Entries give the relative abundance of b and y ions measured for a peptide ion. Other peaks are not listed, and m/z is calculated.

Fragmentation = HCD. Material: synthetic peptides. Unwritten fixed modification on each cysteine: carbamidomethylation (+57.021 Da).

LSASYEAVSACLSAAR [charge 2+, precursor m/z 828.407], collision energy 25
175.119	5	y1
201.123	4	b2
246.156	5	y2
317.193	7	y3
359.193	7	b4
404.225	10	y4
517.309	6	y5
522.256	5	b5
649.314	1	y12^2
651.298	6	b6
677.340	21	y6
722.336	11	b7
728.348	2	y14^2
748.377	29	y7
821.404	12	b8
835.409	100	y8
908.436	4	b9
934.477	47	y9
979.473	1	b10
1005.515	43	y10
1134.557	37	y11
1297.620	12	y12
1384.653	7	y13
1455.690	1	y14

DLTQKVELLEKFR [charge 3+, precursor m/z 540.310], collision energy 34
175.119	20	y1
225.645	7	y3^2
229.118	62	b2
290.166	8	y4^2
293.663	2	b5^2
322.187	28	y2
330.166	12	b3
343.198	2	b6^2
346.708	27	y5^2
403.250	27	y6^2
407.719	5	b7^2
450.282	55	y3
467.771	9	y7^2
517.306	20	y8^2
579.325	100	y4
581.353	71	y9^2
586.320	15	b5
645.382	20	y10^2
685.388	11	b6
692.409	51	y5
695.906	99	y11^2
752.448	2	y12^2
805.493	22	y6
814.430	25	b7
927.515	12	b8
934.536	25	y7
1033.604	22	y8
1040.599	2	b9
1161.699	8	y9

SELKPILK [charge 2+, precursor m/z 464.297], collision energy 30
147.113	69	y1
217.082	100	b2
260.197	27	y2
299.718	1	y5^2
330.166	16	b3
334.703	1	b6^2
356.260	57	y6^2
373.281	2	y3
420.781	12	y7^2
458.261	6	b4
470.334	93	y4
555.314	3	b5
598.429	44	y5
668.398	26	b6
711.513	77	y6
781.482	25	b7
840.555	2	y7

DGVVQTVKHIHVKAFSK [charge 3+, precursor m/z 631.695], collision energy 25
147.113	24	y1
173.056	5	b2
234.145	8	y2
272.124	65	b3
371.193	19	b4
408.740	19	y7^2
465.282	9	y8^2
499.251	6	b5
533.811	16	y9^2
539.306	10	b10^2
580.345	9	y5
597.859	8	y10^2
600.299	7	b6
607.836	15	b11^2
647.393	20	y11^2
657.370	8	b12^2
679.414	8	y6
697.917	54	y12^2
761.946	69	y13^2
811.480	100	y14^2
816.473	18	y7
830.470	6	b15^2